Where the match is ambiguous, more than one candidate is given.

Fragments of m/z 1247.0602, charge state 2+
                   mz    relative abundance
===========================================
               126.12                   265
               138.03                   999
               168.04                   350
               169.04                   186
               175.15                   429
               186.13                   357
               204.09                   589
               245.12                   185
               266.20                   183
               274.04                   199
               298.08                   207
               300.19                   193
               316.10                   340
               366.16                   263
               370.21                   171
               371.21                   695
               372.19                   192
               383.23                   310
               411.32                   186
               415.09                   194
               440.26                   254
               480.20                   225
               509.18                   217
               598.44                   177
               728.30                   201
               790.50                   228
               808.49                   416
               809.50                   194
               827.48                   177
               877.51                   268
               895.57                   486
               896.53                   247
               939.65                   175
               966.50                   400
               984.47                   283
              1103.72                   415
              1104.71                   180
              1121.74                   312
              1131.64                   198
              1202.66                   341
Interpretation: EDALDDSVSSSSVHASPLASS[Phospho]PVR (prob. 0.95)
PTMs: phosphorylation on S21 | Molecular formula: C99H162N29O44P | Calculated mass: 2492.1068 Da | Precursor mass error: -0.4 ppm | Matched intensity: 48% | Bond coverage: 5 of 23 | Protein's organism: Mus musculus | Residues whose order the peaks leave open: E1-D2, L4-S21
Ion assignments: 175.15 (y1) | 245.12 (b2) | 274.04 (y2) | 298.08 (b3-H2O) | 316.10 (b3) | 371.21 (y3) | 372.19 (y3 13C) | 411.32 (b4-H2O) | 440.26 (y4-H3PO4) | 598.44 (y6-H3PO4) | 728.30 (b7-H2O) | 808.49 (y8-H3PO4) | 827.48 (b8-H2O) | 895.57 (y9-H3PO4) | 896.53 (y9-H3PO4 13C) | 966.50 (y10-H3PO4) | 1103.72 (y11-H3PO4) | 1104.71 (y11-H3PO4 13C) | 1202.66 (y12-H3PO4)

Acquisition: The sample is from Mus musculus. Acquisition was done on Orbitrap Fusion Lumos. MS2 resolution: low (0.5 m/z tolerance).